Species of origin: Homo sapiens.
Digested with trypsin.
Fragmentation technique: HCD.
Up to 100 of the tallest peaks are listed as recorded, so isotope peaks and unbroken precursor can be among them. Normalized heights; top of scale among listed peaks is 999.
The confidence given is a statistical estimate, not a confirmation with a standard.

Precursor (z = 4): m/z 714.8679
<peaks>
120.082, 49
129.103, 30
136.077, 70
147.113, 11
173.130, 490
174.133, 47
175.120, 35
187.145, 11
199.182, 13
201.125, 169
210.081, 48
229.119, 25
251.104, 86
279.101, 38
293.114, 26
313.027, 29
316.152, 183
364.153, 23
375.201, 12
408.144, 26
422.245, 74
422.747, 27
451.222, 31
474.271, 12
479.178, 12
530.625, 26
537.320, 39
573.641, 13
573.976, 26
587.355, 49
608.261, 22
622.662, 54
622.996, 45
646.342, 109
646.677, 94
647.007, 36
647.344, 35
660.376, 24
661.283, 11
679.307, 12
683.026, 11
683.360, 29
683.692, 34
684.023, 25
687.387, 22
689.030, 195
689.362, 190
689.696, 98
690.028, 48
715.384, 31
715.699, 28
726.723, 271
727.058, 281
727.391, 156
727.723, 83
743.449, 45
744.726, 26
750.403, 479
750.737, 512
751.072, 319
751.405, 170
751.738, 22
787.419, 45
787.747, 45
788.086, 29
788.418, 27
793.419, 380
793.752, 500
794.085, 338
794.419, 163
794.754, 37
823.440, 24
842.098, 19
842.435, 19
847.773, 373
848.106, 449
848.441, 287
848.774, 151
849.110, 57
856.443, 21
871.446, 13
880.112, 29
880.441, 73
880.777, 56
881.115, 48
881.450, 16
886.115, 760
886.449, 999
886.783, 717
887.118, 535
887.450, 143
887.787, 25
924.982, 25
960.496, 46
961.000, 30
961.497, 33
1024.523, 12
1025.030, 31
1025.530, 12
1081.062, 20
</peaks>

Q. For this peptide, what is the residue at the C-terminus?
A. It is arginine (R).

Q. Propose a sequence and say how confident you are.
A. SLDYEALQAFEFRVGATDRGSPALSR, probability 99%

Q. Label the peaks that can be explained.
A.
175.120 → y1
687.387 → y7
422.245 → y8²⁺
530.625 → y15³⁺
573.641 → y16³⁺
622.662 → y17³⁺
646.342 → y18³⁺
689.030 → y19³⁺
726.723 → y20³⁺
750.403 → y21³⁺
793.419 → y22³⁺
847.773 → y23³⁺
886.115 → y24³⁺
201.125 → b2
316.152 → b3
608.261 → b5
924.982 → y17-NH3²⁺
960.496 → y18-NH3²⁺
1024.523 → y19-NH3²⁺
1081.062 → y20-NH3²⁺
661.283 → b6-H2O
173.130 → a2
229.119 → internal-LD
251.104 → internal-DY-CO
279.101 → internal-DY
293.114 → internal-YE
364.153 → internal-YEA
408.144 → internal-DYE
479.178 → internal-DYEA
120.082 → imm(F)
136.077 → imm(Y)
174.133 → a2+i
422.747 → y8²⁺+i
573.976 → y16³⁺+i
622.996 → y17³⁺+i
646.677 → y18³⁺+i
647.007 → y18³⁺+2i
647.344 → y18³⁺+3i
689.362 → y19³⁺+i
689.696 → y19³⁺+2i
690.028 → y19³⁺+3i
727.058 → y20³⁺+i
727.391 → y20³⁺+2i
727.723 → y20³⁺+3i
750.737 → y21³⁺+i
751.072 → y21³⁺+2i
751.405 → y21³⁺+3i
793.752 → y22³⁺+i
794.085 → y22³⁺+2i
794.419 → y22³⁺+3i
848.106 → y23³⁺+i
848.441 → y23³⁺+2i
848.774 → y23³⁺+3i
886.449 → y24³⁺+i
886.783 → y24³⁺+2i
887.118 → y24³⁺+3i
961.000 → y18-NH3²⁺+i
961.497 → y18-NH3²⁺+2i

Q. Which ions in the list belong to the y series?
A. y1, y7, y8, y15, y16, y17, y18, y19, y20, y21, y22, y23 and y24.

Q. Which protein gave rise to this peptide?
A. Protocadherin beta-16 (PCDHB16, Q9NRJ7), residues 518 to 543 (not unique: other genes encoding it, 1).

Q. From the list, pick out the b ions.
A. b2, b3 and b5.

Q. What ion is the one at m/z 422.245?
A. For m/z 422.245, the assignment is y8²⁺: the last 8 residues (RGSPALSR), charge 2+.